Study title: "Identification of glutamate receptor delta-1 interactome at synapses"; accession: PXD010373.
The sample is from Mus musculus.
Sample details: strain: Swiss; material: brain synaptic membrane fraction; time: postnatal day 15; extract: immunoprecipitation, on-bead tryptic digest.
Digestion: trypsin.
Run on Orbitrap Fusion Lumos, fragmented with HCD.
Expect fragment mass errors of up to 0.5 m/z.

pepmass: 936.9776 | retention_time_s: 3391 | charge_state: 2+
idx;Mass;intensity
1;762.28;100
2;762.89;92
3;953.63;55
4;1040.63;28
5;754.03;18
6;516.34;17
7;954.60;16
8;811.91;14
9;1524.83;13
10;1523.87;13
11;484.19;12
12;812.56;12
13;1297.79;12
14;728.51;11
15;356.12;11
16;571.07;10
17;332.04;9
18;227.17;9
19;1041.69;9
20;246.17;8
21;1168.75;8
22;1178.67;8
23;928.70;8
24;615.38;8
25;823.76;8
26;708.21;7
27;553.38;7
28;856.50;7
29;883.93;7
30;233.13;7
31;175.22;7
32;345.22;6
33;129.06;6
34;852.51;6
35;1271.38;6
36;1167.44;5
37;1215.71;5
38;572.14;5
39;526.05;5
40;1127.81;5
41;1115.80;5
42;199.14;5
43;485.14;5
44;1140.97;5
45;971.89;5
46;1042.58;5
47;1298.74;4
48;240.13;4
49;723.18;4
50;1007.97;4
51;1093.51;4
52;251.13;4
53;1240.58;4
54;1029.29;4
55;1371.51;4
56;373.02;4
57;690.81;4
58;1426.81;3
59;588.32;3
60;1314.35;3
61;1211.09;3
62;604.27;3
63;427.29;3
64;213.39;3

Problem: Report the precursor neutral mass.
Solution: 1871.941 Da [(m/z − 1.00728) × 2].

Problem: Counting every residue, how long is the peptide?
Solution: It contains 18 residues.

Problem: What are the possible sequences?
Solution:
- YSVPEEQSPGALVGNVAR (prob. 99%)

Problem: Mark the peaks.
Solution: 175.22 is y1, 246.17 is y2, 345.22 is y3, 516.34 is y5, 615.38 is y6, 728.51 is y7, 856.50 is y9, 953.63 is y10, 1040.63 is y11, 1168.75 is y12, 1297.79 is y13, 1426.81 is y14, 1523.87 is y15, 762.28 is y15++, 811.91 is y16++, 251.13 is b2, 233.13 is b2-H2O, 1240.58 is b12-H2O, 954.60 is y10 13C, 1041.69 is y11 13C, 1298.74 is y13 13C, 1524.83 is y15 13C

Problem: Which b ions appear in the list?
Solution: b2.